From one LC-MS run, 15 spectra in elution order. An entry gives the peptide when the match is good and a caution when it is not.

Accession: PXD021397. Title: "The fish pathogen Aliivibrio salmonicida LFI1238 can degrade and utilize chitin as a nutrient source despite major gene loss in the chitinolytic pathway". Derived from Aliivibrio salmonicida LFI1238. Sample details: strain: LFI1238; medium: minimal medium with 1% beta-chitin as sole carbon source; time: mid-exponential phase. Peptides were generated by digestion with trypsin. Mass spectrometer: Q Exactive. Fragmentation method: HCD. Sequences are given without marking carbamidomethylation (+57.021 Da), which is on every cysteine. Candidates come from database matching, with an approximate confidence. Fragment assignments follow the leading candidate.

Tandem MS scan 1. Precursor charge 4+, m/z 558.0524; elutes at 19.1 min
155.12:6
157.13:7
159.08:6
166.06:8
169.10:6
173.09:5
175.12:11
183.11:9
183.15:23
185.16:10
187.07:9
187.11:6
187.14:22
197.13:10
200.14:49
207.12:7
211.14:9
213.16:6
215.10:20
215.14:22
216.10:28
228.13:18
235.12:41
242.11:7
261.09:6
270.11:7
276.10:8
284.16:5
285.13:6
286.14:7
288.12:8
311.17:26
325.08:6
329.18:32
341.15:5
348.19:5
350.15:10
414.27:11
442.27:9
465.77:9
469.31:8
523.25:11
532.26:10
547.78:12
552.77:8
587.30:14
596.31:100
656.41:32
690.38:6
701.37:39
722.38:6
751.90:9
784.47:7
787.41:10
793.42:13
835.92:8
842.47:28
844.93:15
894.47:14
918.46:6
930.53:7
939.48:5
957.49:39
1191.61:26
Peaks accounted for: 159.08 -> int. DA-CO | 173.09 -> int. AT | 183.15 -> int. PI-CO | 185.16 -> int. IV-CO | 187.07 -> int. DA | 187.11 -> int. VD-CO | 187.14 -> a2+ | 197.13 -> b2-H2O+ | 200.14 -> int. NI-CO | 207.12 -> int. PH-CO | 211.14 -> int. PI | 213.16 -> int. IV | 215.10 -> int. VD | 215.14 -> b2+ | 216.10 -> int. TN | 228.13 -> int. NI | 235.12 -> int. PH | 270.11 -> int. DAT-H2O | 286.14 -> int. VDA | 288.12 -> int. DAT | 311.17 -> b3-H2O+ | 329.18 -> b3+ | 350.15 -> int. PHN(+0.98) | 414.27 -> a4+ | 442.27 -> b4+ | 469.31 -> y4+ | 547.78 -> y9++ | 596.31 -> y10++ | 701.37 -> y12++ | 751.90 -> y13++ | 787.41 -> y14++ | 835.92 -> y15-H2O++ | 842.47 -> y7+ | 844.93 -> y15++ | 894.47 -> y16++ | 957.49 -> y8+ | 1191.61 -> y10+
Sequences that fit:
1) ITNIVDATPIPHN(+0.98)GCRPPKK	99%
Formula: C97H161N29O29S | Precursor mass error: +3.1 ppm | Organism: Aliivibrio salmonicida | Precursor neutral mass: 2228.180 Da

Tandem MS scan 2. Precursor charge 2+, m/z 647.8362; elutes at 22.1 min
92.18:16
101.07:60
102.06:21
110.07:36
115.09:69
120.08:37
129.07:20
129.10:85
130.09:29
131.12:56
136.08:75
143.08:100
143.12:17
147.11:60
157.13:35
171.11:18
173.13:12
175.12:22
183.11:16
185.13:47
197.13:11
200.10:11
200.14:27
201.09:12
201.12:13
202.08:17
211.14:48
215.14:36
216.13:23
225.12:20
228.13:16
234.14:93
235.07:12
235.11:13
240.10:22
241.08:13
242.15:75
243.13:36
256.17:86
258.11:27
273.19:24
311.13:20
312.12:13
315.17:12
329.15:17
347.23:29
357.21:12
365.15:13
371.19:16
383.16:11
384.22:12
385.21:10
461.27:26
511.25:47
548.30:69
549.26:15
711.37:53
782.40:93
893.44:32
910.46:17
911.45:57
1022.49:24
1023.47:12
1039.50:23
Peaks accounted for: 101.07 -> imm. Q | 115.09 -> a2+ | 129.10 -> y1-H2O+ | 130.09 -> y1-NH3+ | 136.08 -> imm. Y | 143.08 -> b2+ | 147.11 -> y1+ | 157.13 -> int. AL-CO | 173.13 -> int. IS-CO | 183.11 -> int. IS-H2O | 185.13 -> int. AL | 200.14 -> int. NI-CO | 201.09 -> int. Q(+0.98)A | 201.12 -> int. IS | 202.08 -> int. SN | 216.13 -> y2-H2O+ | 228.13 -> int. NI | 234.14 -> y2+ | 235.11 -> int. AY | 242.15 -> int. LQ | 256.17 -> b3+ | 258.11 -> int. QQ(+0.98) | 315.17 -> int. SNI | 329.15 -> int. QQ(+0.98)A | 347.23 -> y3+ | 365.15 -> int. YSN | 371.19 -> int. LQQ(+0.98) | 384.22 -> b4+ | 461.27 -> y4+ | 511.25 -> y9-H2O++ | 548.30 -> y5+ | 711.37 -> y6+ | 782.40 -> y7+ | 893.44 -> y8-H2O+ | 911.45 -> y8+ | 1022.49 -> y9-NH3+ | 1039.50 -> y9+
Sequences that fit:
1) AALQQ(+0.98)AYSNISK	80%
2) AALQ(+0.98)QAYSNISK	20%
These differ only in where the modification sits.
Organism: Aliivibrio salmonicida | Precursor neutral mass: 1293.658 Da

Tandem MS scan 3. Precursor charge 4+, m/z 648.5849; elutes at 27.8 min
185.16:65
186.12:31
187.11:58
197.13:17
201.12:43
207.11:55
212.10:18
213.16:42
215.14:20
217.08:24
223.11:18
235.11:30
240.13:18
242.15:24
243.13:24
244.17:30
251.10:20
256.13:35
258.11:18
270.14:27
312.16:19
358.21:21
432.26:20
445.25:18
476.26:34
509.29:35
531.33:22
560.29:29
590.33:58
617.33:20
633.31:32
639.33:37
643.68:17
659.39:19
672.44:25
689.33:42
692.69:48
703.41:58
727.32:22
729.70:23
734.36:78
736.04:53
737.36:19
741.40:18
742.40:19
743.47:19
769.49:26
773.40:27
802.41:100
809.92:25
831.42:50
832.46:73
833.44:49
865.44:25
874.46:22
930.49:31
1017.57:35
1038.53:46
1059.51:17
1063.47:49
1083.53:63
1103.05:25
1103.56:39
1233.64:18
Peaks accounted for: 187.11 -> b2+ | 256.13 -> b3-H2O+ | 358.21 -> y3-NH3+ | 509.29 -> y9++ | 590.33 -> y5+ | 617.33 -> y11++ | 692.69 -> y18+++ | 703.41 -> y6+ | 737.36 -> y13-NH3++ | 802.41 -> y21+++ | 809.92 -> y14++ | 831.42 -> y22+++ | 832.46 -> y7+ | 865.44 -> y15-NH3++ | 930.49 -> y16++ | 1017.57 -> y9+ | 1038.53 -> y18++ | 1103.05 -> y19++ | 1103.56 -> y19++ iso1 | 1233.64 -> y11+
Sequences that fit:
1) VSSLESELQKQQ(+0.98)SEGKEISQTVR	50%
2) VSSLESELQKQ(+0.98)QSEGKEISQTVR	45%
3) VSSLESELQ(+0.98)KQQSEGKEISQTVR	5%
These differ only in where the modification sits.
Organism: Aliivibrio salmonicida | Precursor neutral mass: 2590.310 Da

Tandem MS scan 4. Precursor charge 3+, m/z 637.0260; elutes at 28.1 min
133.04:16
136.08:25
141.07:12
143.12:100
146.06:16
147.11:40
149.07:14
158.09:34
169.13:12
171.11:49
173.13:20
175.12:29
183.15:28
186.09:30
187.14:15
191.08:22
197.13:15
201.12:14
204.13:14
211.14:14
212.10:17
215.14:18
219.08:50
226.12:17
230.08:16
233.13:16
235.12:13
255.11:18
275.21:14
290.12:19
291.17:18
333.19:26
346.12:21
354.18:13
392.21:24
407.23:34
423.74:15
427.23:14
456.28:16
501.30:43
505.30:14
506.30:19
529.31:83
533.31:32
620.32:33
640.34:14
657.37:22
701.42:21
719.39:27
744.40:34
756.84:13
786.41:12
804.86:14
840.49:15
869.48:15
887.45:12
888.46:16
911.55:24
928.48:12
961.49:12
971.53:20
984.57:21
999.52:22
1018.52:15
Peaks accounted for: 143.12 -> a2+ | 147.11 -> y1+ | 171.11 -> b2+ | 275.21 -> y2+ | 840.49 -> y7+ | 869.48 -> y15++
Sequences that fit:
1) AVDNNSLQLIHDSIIKK via the M+1 peak	35%
2) none of these	65%
Precursor neutral mass: 1908.056 Da (M+1 peak)

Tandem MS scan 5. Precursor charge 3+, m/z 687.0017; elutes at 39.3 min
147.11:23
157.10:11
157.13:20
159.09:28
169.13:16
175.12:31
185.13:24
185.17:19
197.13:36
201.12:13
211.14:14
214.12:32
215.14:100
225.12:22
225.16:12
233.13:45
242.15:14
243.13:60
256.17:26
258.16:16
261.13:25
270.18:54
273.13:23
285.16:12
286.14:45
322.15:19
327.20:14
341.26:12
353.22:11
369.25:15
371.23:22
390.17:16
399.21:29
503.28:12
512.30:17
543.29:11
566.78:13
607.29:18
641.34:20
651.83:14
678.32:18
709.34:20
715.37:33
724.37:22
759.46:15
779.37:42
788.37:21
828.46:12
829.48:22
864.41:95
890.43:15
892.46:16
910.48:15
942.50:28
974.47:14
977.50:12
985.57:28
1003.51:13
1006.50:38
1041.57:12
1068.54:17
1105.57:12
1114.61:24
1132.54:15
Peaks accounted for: 159.09 -> imm. W | 175.12 -> y1+ | 215.14 -> a2+ | 225.12 -> b2-H2O+ | 243.13 -> b2+ | 286.14 -> int. N(+0.98)GL | 327.20 -> int. LVN | 390.17 -> int. M(+15.99)EI | 399.21 -> y3+ | 512.30 -> y4+ | 566.78 -> y10++ | 641.34 -> y5+ | 651.83 -> y12++ | 709.34 -> y13++ | 724.37 -> y6-CH4SO+ | 788.37 -> y6+ | 910.48 -> y8-CH4SO+ | 974.47 -> y8+ | 1068.54 -> y10-CH4SO+ | 1132.54 -> y10+
Sequences that fit:
1) ELVNWN(+0.98)GLGTSVM(+15.99)EISHR	98%
Formula: C88H139N25O30S | Precursor mass error: -0.4 ppm | Organism: Aliivibrio salmonicida | Precursor neutral mass: 2057.983 Da

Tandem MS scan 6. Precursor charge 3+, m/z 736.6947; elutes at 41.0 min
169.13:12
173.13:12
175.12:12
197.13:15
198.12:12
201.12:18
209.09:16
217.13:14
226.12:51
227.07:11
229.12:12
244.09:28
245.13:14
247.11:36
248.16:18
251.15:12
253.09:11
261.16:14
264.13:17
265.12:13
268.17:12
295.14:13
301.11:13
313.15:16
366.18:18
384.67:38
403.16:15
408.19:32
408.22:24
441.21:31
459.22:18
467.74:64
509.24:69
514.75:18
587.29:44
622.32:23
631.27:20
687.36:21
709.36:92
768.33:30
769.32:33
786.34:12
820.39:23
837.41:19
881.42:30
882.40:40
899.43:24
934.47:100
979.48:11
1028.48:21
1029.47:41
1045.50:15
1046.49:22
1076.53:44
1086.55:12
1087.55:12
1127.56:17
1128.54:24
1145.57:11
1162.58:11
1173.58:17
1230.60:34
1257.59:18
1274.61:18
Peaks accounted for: 173.13 -> int. SI-CO | 198.12 -> int. PQ-CO | 201.12 -> int. SI | 226.12 -> int. PQ | 229.12 -> int. LD | 248.16 -> y2+ | 251.15 -> int. HL | 253.09 -> int. DH | 264.13 -> a2+ | 295.14 -> int. PQS-H2O | 313.15 -> int. PQS | 366.18 -> int. LDH | 384.67 -> b6-H2O++ | 403.16 -> b3-H2O+ | 408.19 -> y3+ | 441.21 -> b7-H2O++ | 459.22 -> y8-NH3++ | 467.74 -> y8++ | 509.24 -> y4+ | 514.75 -> b8-H2O++ | 622.32 -> y5+ | 631.27 -> b5-H2O+ | 709.36 -> y6+ | 768.33 -> b6-H2O+ | 769.32 -> b6-NH3+ | 786.34 -> b6+ | 820.39 -> y7-NH3+ | 837.41 -> y7+ | 881.42 -> b7-H2O+ | 882.40 -> b7-NH3+ | 899.43 -> b7+ | 934.47 -> y8+ | 1028.48 -> b8-H2O+ | 1029.47 -> b8-NH3+ | 1045.50 -> y9-H2O+ | 1046.49 -> b8+ | 1127.56 -> b9-H2O+ | 1128.54 -> b9-NH3+ | 1145.57 -> b9+ | 1162.58 -> y10+ | 1257.59 -> b10-NH3+ | 1274.61 -> b10+
Sequences that fit:
1) QYQ(+0.98)LDHLFVEPQSITCTK	90%
Formula: C98H150N24O32S | Precursor mass error: +2.4 ppm | Organism: Aliivibrio salmonicida | Precursor neutral mass: 2207.062 Da

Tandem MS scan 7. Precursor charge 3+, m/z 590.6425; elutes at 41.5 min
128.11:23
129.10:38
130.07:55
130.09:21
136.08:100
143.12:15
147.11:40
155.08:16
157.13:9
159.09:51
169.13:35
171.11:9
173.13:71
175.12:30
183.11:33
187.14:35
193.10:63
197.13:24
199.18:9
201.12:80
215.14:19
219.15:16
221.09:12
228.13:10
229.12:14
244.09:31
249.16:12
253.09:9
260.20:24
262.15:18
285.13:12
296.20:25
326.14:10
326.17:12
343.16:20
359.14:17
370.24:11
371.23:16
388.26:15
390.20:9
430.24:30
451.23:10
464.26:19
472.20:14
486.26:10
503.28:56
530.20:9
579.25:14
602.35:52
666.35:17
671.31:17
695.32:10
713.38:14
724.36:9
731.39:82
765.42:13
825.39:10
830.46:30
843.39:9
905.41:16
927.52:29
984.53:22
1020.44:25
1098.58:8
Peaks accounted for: 129.10 -> y1-H2O+ | 130.09 -> y1-NH3+ | 147.11 -> y1+ | 155.08 -> int. GP | 159.09 -> imm. W | 169.13 -> int. PV-CO | 173.13 -> a2+ | 183.11 -> b2-H2O+ | 187.14 -> int. TI-CO | 197.13 -> int. PV | 201.12 -> b2+ | 215.14 -> int. TI | 229.12 -> int. IN(+0.98) | 244.09 -> int. DQ | 260.20 -> y2+ | 296.20 -> b3-H2O+ | 326.17 -> int. PVE | 343.16 -> int. VDQ | 359.14 -> int. N(+0.98)GW | 370.24 -> y3-H2O+ | 371.23 -> y3-NH3+ | 388.26 -> y3+ | 464.26 -> y8++ | 472.20 -> int. EVDQ | 486.26 -> b5+ | 503.28 -> y4+ | 602.35 -> y5+ | 713.38 -> y6-H2O+ | 731.39 -> y6+ | 825.39 -> b8-H2O+ | 830.46 -> y7+ | 843.39 -> b8+ | 927.52 -> y8+ | 984.53 -> y9+ | 1098.58 -> y10+
Sequences that fit:
1) VTIN(+0.98)GWNGPVEVDQIK	85%
2) VTINGWN(+0.98)GPVEVDQIK	10%
These differ only in where the modification sits.
Formula: C79H124N20O26 | Precursor mass error: +3.4 ppm | Organism: Aliivibrio salmonicida | Precursor neutral mass: 1768.906 Da

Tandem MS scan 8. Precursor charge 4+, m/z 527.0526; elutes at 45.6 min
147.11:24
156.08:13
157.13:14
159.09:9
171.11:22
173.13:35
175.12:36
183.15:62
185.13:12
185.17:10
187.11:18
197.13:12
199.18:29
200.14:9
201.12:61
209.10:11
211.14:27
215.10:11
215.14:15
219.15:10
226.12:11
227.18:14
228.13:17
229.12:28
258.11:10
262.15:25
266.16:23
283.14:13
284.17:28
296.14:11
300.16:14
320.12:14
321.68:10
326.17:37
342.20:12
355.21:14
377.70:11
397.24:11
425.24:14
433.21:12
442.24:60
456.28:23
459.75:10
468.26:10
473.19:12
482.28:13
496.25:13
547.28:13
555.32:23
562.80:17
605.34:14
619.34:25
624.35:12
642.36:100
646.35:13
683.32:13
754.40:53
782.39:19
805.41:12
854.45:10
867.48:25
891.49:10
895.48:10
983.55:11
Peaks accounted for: 147.11 -> y1+ | 183.15 -> a2+ | 211.14 -> b2+ | 266.16 -> y2-H2O+ | 284.17 -> y2+ | 296.14 -> int. SAH | 321.68 -> y6++ | 326.17 -> int. PLD | 342.20 -> int. DLI | 355.21 -> y3+ | 425.24 -> int. PLDV | 442.24 -> y4+ | 456.28 -> int. EVKV | 473.19 -> int. DVQ(+0.98)E | 555.32 -> y5+ | 619.34 -> b11++ | 624.35 -> y6-H2O+ | 642.36 -> y6+ | 683.32 -> int. PLDVQ(+0.98)E | 867.48 -> b16-NH3++ | 891.49 -> y16++ | 895.48 -> b8+ | 983.55 -> y9+
Sequences that fit:
1) IPLDVQ(+0.98)EVKVDLISLSAHK	90%
Formula: C95H161N23O30 | Precursor mass error: +1.6 ppm | Organism: Aliivibrio salmonicida | Precursor neutral mass: 2104.181 Da

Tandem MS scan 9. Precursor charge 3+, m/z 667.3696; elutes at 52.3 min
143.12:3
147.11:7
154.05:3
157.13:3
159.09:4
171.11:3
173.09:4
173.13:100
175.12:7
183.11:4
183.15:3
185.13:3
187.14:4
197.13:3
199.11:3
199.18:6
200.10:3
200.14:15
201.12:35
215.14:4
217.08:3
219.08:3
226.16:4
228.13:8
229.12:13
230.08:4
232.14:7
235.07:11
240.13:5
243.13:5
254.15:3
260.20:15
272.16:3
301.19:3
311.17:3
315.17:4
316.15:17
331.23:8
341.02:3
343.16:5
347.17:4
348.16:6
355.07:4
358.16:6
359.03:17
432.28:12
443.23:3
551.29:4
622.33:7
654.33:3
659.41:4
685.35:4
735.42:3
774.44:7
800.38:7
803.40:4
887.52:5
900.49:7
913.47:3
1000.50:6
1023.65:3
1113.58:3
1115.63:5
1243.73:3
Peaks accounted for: 173.09 -> int. TA | 173.13 -> a2+ | 183.11 -> b2-H2O+ | 187.14 -> int. IT-CO | 197.13 -> int. IT-H2O | 200.10 -> int. AQ | 200.14 -> int. AK | 201.12 -> b2+ | 215.14 -> int. IT | 228.13 -> int. NI | 229.12 -> int. IN(+0.98) | 230.08 -> int. DN | 243.13 -> int. LE | 260.20 -> y2+ | 301.19 -> int. TAK | 316.15 -> b3+ | 331.23 -> y3+ | 343.16 -> int. LDN | 358.16 -> int. N(+0.98)LE | 432.28 -> y4+ | 443.23 -> int. AQKD | 659.41 -> y6+ | 774.44 -> y7+ | 887.52 -> y8+ | 900.49 -> y16++ | 1000.50 -> b9+ | 1113.58 -> b10+ | 1115.63 -> y10+ | 1243.73 -> y11+
Sequences that fit:
1) SIN(+0.98)LEAQKDILDNITAKL	90%
2) SINLEAQ(+0.98)KDILDNITAKL	5%
These differ only in where the modification sits.
Formula: C87H150N22O31 | Precursor mass error: +1.6 ppm | Organism: Aliivibrio salmonicida | Precursor neutral mass: 1999.087 Da

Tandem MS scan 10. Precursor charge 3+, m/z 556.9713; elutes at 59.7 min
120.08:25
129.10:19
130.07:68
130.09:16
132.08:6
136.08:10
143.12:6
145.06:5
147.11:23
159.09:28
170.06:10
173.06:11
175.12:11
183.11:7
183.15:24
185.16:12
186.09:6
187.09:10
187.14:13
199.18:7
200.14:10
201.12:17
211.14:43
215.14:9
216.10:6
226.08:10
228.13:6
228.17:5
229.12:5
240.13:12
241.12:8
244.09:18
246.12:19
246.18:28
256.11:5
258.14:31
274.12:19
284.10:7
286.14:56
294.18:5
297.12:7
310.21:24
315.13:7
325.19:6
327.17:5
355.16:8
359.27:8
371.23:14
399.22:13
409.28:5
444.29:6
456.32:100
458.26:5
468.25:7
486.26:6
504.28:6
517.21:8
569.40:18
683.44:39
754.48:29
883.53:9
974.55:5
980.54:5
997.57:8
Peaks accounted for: 129.10 -> y1-H2O+ | 130.09 -> y1-NH3+ | 145.06 -> a2+ | 147.11 -> y1+ | 159.09 -> imm. W | 173.06 -> b2+ | 183.11 -> int. IS-H2O | 183.15 -> int. LP-CO | 186.09 -> int. AN | 200.14 -> int. NL-CO | 201.12 -> int. IS | 211.14 -> int. LP | 216.10 -> int. NE-CO | 226.08 -> int. NE-H2O | 228.13 -> int. NL | 228.17 -> y2-H2O+ | 244.09 -> int. NE | 246.12 -> int. SW-CO | 246.18 -> y2+ | 256.11 -> int. SW-H2O | 258.14 -> a3+ | 274.12 -> int. SW | 286.14 -> b3+ | 297.12 -> int. NEA-H2O | 310.21 -> int. PLV | 315.13 -> int. NEA | 325.19 -> int. NLP | 359.27 -> y3+ | 371.23 -> a4+ | 399.22 -> b4+ | 456.32 -> y4+ | 458.26 -> a5+ | 468.25 -> b5-H2O+ | 486.26 -> b5+ | 517.21 -> int. SWNE | 569.40 -> y5+ | 683.44 -> y6+ | 754.48 -> y7+ | 883.53 -> y8+ | 980.54 -> y9-NH3+ | 997.57 -> y9+
Sequences that fit:
1) N(+0.98)GLISWNEANLPLVK	98%
Formula: C76H121N19O23 | Precursor mass error: +2.3 ppm | Organism: Aliivibrio salmonicida | Precursor neutral mass: 1667.892 Da

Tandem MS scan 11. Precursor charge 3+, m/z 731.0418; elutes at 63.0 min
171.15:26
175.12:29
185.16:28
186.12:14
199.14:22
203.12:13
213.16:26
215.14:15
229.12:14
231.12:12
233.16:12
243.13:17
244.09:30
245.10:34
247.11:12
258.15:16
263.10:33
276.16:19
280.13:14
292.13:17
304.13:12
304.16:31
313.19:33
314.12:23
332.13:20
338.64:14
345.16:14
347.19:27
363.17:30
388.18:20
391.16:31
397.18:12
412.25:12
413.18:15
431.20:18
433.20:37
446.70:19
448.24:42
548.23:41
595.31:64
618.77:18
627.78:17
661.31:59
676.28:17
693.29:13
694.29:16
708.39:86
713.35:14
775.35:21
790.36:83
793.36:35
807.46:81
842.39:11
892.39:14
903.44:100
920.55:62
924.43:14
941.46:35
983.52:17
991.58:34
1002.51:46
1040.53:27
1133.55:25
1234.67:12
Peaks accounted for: 175.12 -> y1+ | 185.16 -> a2+ | 213.16 -> b2+ | 304.16 -> y2+ | 433.20 -> y3+ | 548.23 -> y4+
Sequences that fit:
1) LVEGVLSTADRAMAQVDEER via the M+2 peak	75%
2) none of these	25%
Precursor neutral mass: 2190.104 Da (M+2 peak)

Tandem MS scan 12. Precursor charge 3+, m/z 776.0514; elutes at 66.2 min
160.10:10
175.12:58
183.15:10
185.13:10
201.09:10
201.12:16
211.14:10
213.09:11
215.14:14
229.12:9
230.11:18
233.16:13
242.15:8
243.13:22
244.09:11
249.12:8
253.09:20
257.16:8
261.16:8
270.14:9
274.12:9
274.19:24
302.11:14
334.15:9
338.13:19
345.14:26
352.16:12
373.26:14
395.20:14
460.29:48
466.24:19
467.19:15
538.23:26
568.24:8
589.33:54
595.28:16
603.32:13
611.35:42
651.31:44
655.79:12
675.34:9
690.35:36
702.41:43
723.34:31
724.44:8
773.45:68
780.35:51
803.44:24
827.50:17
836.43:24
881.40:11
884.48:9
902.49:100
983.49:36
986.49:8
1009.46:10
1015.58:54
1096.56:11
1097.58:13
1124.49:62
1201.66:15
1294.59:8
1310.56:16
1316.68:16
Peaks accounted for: 175.12 -> y1+ | 185.13 -> int. AL | 201.09 -> int. EA | 215.14 -> int. LE-CO | 230.11 -> int. TQ | 243.13 -> int. LE | 244.09 -> int. QD | 253.09 -> b2+ | 257.16 -> y2-NH3+ | 274.12 -> int. DW-CO | 274.19 -> y2+ | 302.11 -> int. DW | 334.15 -> b3-H2O+ | 345.14 -> int. TQD | 352.16 -> b3+ | 373.26 -> y3+ | 460.29 -> y4+ | 467.19 -> b4+ | 538.23 -> b5+ | 589.33 -> y5+ | 651.31 -> b6+ | 655.79 -> b11++ | 702.41 -> y6+ | 773.45 -> y7+ | 780.35 -> b7+ | 881.40 -> b8+ | 884.48 -> y8-H2O+ | 902.49 -> y8+ | 1009.46 -> b9+ | 1015.58 -> y9+ | 1124.49 -> b10+ | 1201.66 -> y10+ | 1310.56 -> b11+ | 1316.68 -> y11+
Sequences that fit:
1) HDVDALETQDWLEALESVVR via the M+1 peak	99%
Formula: C101H157N27O36 | Organism: Aliivibrio salmonicida | Precursor neutral mass: 2325.132 Da (M+1 peak)

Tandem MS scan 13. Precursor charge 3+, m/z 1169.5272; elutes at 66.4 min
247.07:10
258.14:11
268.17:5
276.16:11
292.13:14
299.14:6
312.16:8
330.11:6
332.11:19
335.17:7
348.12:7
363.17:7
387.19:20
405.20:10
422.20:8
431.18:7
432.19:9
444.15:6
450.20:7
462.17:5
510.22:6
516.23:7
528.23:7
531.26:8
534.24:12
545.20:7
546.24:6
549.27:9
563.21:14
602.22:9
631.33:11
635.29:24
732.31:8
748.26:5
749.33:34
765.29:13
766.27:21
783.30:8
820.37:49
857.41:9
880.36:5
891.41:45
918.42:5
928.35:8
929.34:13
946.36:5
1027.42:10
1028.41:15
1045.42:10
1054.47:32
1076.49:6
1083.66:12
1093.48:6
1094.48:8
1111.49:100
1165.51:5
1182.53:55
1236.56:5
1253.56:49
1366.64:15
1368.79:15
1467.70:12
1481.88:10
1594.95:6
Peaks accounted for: 247.07 -> b2+ | 258.14 -> y2-H2O+ | 276.16 -> y2+ | 292.13 -> int. AGY | 330.11 -> b3-H2O+ | 332.11 -> int. SED | 348.12 -> b3+ | 363.17 -> int. AGYA | 387.19 -> y3-H2O+ | 405.20 -> y3+ | 431.18 -> int. VSED | 444.15 -> b4-H2O+ | 462.17 -> b4+ | 516.23 -> y4-H2O+ | 534.24 -> y4+ | 545.20 -> b5-H2O+ | 563.21 -> b5+ | 602.22 -> b6-H2O+ | 635.29 -> y5+ | 732.31 -> y6-NH3+ | 749.33 -> y6+ | 765.29 -> b7-H2O+ | 766.27 -> b7-NH3+ | 783.30 -> b7+ | 820.37 -> y7+ | 891.41 -> y8+ | 928.35 -> b8-H2O+ | 929.34 -> b8-NH3+ | 946.36 -> b8+ | 1027.42 -> b9-H2O+ | 1028.41 -> b9-NH3+ | 1045.42 -> b9+ | 1054.47 -> y9+ | 1093.48 -> y10-H2O+ | 1094.48 -> y10-H2O+ iso1 | 1111.49 -> y10+ | 1182.53 -> y11+ | 1253.56 -> y12+ | 1366.64 -> y13+ | 1467.70 -> y14+
Sequences that fit:
1) DMTNTGYYVSAGYAVSEDLTLAAGYAANTEEEK via the M+2 peak	99%
Formula: C151H226N36O58S | Organism: Aliivibrio salmonicida | Precursor neutral mass: 3505.560 Da (M+2 peak)

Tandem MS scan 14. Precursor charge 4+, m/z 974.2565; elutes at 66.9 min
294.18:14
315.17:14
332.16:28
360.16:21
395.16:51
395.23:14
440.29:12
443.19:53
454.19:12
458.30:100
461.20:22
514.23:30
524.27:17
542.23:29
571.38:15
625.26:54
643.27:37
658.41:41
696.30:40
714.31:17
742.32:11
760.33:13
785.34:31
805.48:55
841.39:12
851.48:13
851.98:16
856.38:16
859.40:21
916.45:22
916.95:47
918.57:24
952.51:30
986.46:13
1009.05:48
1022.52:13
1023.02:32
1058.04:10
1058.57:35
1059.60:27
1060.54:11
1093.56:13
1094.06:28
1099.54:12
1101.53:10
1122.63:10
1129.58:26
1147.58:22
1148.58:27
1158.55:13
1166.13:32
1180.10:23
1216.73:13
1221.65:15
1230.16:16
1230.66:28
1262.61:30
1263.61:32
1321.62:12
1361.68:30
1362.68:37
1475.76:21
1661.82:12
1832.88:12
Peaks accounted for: 315.17 -> int. SQV | 440.29 -> y4-H2O+ | 458.30 -> y4+ | 571.38 -> y5+ | 658.41 -> y6+ | 742.32 -> b7-H2O+ | 760.33 -> b7+ | 805.48 -> y7+ | 841.39 -> b8-H2O+ | 851.48 -> y16++ | 851.98 -> y16++ iso1 | 859.40 -> b8+ | 918.57 -> y8+ | 952.51 -> y18++ | 1009.05 -> y19++ | 1101.53 -> b10+ | 1158.55 -> b11+ | 1166.13 -> y22++ | 1216.73 -> y12+ | 1221.65 -> y23-NH3++ | 1230.16 -> y23++ | 1230.66 -> y23++ iso1 | 1321.62 -> b12+ | 1661.82 -> b31++
Sequences that fit:
1) LTTEEGEVLEGYLQSQVISDDRVDGGALLFSLPTLK via the M+1 peak	95%
Formula: C172H278N42O60 | Organism: Aliivibrio salmonicida | Precursor neutral mass: 3892.997 Da (M+1 peak)

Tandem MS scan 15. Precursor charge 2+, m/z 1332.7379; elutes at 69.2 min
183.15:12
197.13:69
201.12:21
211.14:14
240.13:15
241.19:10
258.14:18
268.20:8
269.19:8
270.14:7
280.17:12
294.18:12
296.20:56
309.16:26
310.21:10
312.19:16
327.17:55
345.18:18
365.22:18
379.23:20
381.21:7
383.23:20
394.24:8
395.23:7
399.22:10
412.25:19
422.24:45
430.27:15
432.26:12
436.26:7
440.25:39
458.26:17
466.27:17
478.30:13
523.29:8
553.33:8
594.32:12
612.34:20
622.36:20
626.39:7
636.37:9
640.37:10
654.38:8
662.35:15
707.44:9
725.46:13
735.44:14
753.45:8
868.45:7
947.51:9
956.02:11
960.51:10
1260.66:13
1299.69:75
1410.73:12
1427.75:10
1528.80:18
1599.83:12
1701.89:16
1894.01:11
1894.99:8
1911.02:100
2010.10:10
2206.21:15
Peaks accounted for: 183.15 -> int. LP-CO | 197.13 -> int. PV | 201.12 -> b2+ | 211.14 -> int. LP | 240.13 -> b3-H2O+ | 258.14 -> b3+ | 294.18 -> int. PLT-H2O | 296.20 -> int. PVV | 310.21 -> int. LPV | 312.19 -> int. PLT | 327.17 -> b4-H2O+ | 345.18 -> b4+ | 383.23 -> int. PLTA | 430.27 -> a5+ | 432.26 -> y3+ | 440.25 -> b5-H2O+ | 458.26 -> b5+ | 612.34 -> int. PLTATQ | 626.39 -> a7+ | 636.37 -> b7-H2O+ | 654.38 -> b7+ | 662.35 -> y5+ | 725.46 -> a8+ | 735.44 -> b8-H2O+ | 753.45 -> b8+ | 947.51 -> y17-NH3++ | 956.02 -> y17++ | 960.51 -> y8+ | 1299.69 -> y11+ | 1410.73 -> y12-NH3+ | 1427.75 -> y12+ | 1528.80 -> y13+ | 1599.83 -> y14+ | 1911.02 -> y17+ | 2010.10 -> y18+ | 2206.21 -> y20+
Sequences that fit:
1) SIGSLPVVPLTATQPIENALTEWVK via the M+1 peak	99%
Formula: C122H199N29O37 | Organism: Aliivibrio salmonicida | Precursor neutral mass: 2663.461 Da (M+1 peak)